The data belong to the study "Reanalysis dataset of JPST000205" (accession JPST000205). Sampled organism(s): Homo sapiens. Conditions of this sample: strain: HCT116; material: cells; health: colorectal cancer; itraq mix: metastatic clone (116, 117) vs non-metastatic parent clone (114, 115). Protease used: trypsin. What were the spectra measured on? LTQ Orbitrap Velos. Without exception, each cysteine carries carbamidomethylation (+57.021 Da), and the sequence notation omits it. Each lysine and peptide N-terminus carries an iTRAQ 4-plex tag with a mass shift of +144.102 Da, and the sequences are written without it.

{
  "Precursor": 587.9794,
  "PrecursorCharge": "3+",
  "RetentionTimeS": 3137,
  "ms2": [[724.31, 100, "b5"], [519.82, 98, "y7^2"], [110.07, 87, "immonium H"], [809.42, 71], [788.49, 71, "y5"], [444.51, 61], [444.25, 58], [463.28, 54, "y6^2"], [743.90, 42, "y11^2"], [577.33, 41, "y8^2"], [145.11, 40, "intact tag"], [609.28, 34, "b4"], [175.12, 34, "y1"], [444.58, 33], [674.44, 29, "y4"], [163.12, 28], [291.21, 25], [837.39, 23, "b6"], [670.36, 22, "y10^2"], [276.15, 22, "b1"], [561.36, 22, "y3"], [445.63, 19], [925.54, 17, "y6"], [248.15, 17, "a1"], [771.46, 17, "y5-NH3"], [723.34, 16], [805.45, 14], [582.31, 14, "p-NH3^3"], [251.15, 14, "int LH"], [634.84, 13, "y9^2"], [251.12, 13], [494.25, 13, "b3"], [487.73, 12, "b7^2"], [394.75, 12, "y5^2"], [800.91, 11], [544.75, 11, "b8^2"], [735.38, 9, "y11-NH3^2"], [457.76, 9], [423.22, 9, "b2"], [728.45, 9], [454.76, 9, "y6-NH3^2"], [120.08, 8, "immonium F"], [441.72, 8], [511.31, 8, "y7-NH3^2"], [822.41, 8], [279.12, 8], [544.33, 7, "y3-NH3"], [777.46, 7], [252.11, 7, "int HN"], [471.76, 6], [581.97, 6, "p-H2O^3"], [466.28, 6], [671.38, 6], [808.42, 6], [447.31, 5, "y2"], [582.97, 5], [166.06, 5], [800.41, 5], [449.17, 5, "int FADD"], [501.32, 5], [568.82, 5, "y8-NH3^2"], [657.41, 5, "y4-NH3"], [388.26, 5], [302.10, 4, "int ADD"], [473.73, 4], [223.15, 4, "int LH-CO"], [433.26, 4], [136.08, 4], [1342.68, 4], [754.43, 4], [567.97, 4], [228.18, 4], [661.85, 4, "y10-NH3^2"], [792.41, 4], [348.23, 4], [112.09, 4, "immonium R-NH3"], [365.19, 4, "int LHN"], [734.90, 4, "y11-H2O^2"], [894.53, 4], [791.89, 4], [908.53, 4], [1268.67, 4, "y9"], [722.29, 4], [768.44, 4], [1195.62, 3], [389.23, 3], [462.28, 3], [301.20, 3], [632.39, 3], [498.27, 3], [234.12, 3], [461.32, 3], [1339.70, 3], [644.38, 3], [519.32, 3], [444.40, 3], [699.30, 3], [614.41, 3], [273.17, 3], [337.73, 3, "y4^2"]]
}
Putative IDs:
* MFADDLHNLNKR (prob. 0.99)
PTMs: only the fixed ones | Chemical formula: C71[13C]6H124N22[15N]2O21S | Matched intensity: 64% | Bonds covered: 11 of 11 | Protein match: Large ribosomal subunit protein mL51 (MRPL51, Q4U2R6) | Residues: 102-113 | Taxon: Homo sapiens | Residues the ladder does not order: none